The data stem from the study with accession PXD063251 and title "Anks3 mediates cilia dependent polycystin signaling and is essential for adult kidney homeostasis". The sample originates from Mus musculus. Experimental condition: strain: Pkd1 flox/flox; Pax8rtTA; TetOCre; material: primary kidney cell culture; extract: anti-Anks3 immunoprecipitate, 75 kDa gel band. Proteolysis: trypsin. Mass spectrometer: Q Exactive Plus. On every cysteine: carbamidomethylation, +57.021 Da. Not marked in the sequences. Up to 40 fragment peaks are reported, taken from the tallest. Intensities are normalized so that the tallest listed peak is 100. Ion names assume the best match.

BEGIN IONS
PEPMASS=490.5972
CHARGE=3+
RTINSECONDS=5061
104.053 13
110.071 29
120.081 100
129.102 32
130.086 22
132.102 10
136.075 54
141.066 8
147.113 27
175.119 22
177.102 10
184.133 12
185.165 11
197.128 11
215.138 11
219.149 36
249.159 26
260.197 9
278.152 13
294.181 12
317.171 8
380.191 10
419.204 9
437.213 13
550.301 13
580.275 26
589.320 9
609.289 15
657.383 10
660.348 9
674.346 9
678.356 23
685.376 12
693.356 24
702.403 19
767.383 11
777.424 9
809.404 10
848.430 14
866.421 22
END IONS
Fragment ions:
y1	147.113
y2	278.152
y5	580.275
y6	693.356
b3	380.191
b4	437.213
b5	550.301
b6	678.356
b7	777.424
y1-H2O	129.102
y1-NH3	130.086
b4-H2O	419.204
b6-H2O	660.348
a2	215.138
imm M	104.053
imm H	110.071
Peptide call: ELHGIQVLNSTMK
Posterior probability: 99%
Lower-ranked matches: none
Formula: C63H108N18O20S; Precursor mass error: -0.7 ppm; Share of listed intensity explained: 38%; Bond coverage: 8 of 12; Protein: Tetratricopeptide repeat protein 12 (Ttc12, Q8BW49); Protein positions: 687-699; Neutral mass: 1468.770 Da